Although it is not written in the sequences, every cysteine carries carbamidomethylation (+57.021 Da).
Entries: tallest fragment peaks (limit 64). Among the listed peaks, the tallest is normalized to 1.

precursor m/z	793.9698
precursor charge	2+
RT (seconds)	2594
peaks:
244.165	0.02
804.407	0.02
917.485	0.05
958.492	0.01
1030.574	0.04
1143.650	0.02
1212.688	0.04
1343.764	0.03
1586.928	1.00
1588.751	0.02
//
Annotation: 244.17: y(2)+ | 804.41: b(7)+ | 917.49: b(8)+ | 1030.57: b(9)+ | 1143.65: b(10)+ | 1212.69: b(11)-H2O+ | 1343.76: b(12)+ | 1586.93: precursor+
Interpretation: ARYENGILLLSIPK (high)
Mods: none; Share of listed intensity explained: 98%; Bond coverage: 5 of 13; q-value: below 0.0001; Taxon: Flavobacterium johnsoniae

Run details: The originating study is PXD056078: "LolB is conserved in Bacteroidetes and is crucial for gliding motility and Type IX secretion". Sample from Flavobacterium johnsoniae. Cleaved with trypsin. These spectra were measured on timsTOF Pro.